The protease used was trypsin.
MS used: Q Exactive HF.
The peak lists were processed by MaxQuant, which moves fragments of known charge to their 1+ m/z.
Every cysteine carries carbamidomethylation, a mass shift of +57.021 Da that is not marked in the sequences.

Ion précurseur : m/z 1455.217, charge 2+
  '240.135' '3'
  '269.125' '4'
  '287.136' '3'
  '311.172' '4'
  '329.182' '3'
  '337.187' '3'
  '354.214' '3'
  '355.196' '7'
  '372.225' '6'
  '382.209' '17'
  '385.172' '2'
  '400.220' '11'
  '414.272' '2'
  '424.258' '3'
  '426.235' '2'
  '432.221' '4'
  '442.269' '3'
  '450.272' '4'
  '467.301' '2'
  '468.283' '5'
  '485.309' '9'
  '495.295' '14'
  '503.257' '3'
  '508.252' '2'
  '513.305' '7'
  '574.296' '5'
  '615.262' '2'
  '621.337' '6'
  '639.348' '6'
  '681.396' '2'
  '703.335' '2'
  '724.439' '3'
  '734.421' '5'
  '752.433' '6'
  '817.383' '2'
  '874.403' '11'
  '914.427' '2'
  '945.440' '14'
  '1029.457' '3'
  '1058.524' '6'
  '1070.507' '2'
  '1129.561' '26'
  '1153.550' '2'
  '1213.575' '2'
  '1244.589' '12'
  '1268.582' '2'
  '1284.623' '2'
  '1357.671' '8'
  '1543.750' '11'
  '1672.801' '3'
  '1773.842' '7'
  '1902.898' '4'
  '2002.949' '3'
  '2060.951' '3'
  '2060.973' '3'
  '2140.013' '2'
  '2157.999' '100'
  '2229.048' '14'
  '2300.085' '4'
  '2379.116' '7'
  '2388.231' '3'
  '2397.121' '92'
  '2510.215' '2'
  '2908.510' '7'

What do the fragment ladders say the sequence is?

The precursor has m/z 1455.217 and charge 2+, which gives a neutral mass of 2908.419 Da.

y ladder, starting at 19.018 for water plus a proton, read from the C-terminus:
y? 432.221: +413.203 = an unassigned stretch
y? 503.257: +71.036 = A
y? 574.296: +71.039 = A
y? 703.335: +129.039 = E
y? 817.383: +114.048 = N
y? 874.403: +57.020 = G
y? 945.440: +71.037 = A
y? 1058.524: +113.084 = L/I
y? 1129.561: +71.037 = A
y? 1244.589: +115.028 = D
y? 1357.671: +113.082 = L/I
y? 1543.750: +186.079 = W
y? 1672.801: +129.051 = E
y? 1773.842: +101.041 = T
y? 1902.898: +129.056 = E
y? 2060.951: +158.053 = a gap (could be A + S, or G + T, in either order)
y? 2157.999: +97.048 = P
y? 2229.048: +71.049 = A
y? 2300.085: +71.037 = A
y? 2397.121: +97.036 = P
y? 2510.215: +113.094 = L/I
Beyond the last y ion, up to the whole peptide (MH+): 399.21 = an unassigned stretch

b series, read from the N-terminus, starting from a proton (1.007):
b? 287.136: +286.129 = an unassigned stretch
b? 400.220: +113.084 = L/I
b? 513.305: +113.085 = L/I
b? 681.396: +168.091 = a gap (could be A + P, in either order)
b? 752.433: +71.037 = A

So far the sequence reads [286.129 Da]LLPAAP[158.053 Da]ETEWLDALAGNEAA[413.203 Da], with masses in place of the unread parts. Each L may be isoleucine.

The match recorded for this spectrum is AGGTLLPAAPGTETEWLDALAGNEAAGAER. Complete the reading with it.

The gap of 286.129 is AGGT, calculated 286.128.
The gap of 158.053 is GT, calculated 158.069.
The gap of 413.203 is GAER, calculated 413.202.
The whole peptide comes to 2908.420 Da, against 2908.419 measured.

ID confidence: 0.99
Ions assigned:
ion	m/z
internal PAA	240.14
b4-H2O	269.13
b4	287.14
internal GGTL	329.18
internal PAAP	337.19
a5	372.23
b5-H2O	382.21
internal PGTE	385.17
b5	400.22
y4	432.22
a6	485.31
b6-H2O	495.30
y5	503.26
b6	513.31
y6	574.30
internal PGTETE	615.26
b8	681.40
y7	703.34
a9	724.44
b9-H2O	734.42
b9	752.43
y8	817.38
y9	874.40
y10	945.44
y11	1058.52
y21-H2O 2+	1070.51
y12	1129.56
y13	1244.59
y14	1357.67
y15	1543.75
y16	1672.80
y17	1773.84
y18	1902.90
y20	2060.95
y21-H2O	2140.01
y21	2158.00
y22	2229.05
y23	2300.09
y24-H2O	2379.12
y24	2397.12
y25	2510.22